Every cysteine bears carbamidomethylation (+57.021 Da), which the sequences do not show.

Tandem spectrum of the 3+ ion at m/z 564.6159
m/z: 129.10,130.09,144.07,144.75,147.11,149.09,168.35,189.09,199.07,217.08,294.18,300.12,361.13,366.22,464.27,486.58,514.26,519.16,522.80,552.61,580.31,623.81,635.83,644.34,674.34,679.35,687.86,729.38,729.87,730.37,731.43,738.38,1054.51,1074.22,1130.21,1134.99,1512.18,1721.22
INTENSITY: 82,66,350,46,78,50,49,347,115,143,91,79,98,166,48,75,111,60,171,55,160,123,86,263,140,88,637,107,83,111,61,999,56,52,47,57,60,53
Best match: DTTSQDVVDRRGSQK 99%
Modified residues: none
Formula: C66H114N24O28
Calculated monoisotopic mass: 1690.8234 Da
Precursor error: +1.4 ppm
Bonds covered: 7 of 14
Protein match: Titin isoform X1 (LOC113495447, A0A7E5VNR1)
Protein's organism: Trichoplusia ni
Precursor neutral mass: 1690.826 Da
Stretches of unproven order: D1-T2, V7-D9, R10-Q14
Fragment matches: 147.11: y1; 731.43: y6; 366.22: y6++; 522.80: y9++; 580.31: y10++; 644.34: y11++; 687.86: y12++; 738.38: y13++; 217.08: b2; 129.10: y1-H2O; 130.09: y1-NH3; 464.27: y8-H2O++; 635.83: y11-NH3++; 679.35: y12-NH3++; 729.38: y13-H2O++; 729.87: y13-NH3++; 199.07: b2-H2O; 300.12: b3-H2O; 189.09: a2; 730.37: y13-NH3++ iso1

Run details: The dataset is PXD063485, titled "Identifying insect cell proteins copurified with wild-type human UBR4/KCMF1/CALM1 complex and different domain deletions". Material from Trichoplusia ni was analysed. Recorded for this sample: strain: High Five cells; material: purified recombinant human UBR4/KCMF1/CALM1 complex with copurified insect proteins; extract: HisTrap affinity and size-exclusion purification. Enzyme used for proteolysis: trypsin. The peptide ions were fragmented by HCD; the mass spectrometer was Orbitrap Exploris 480.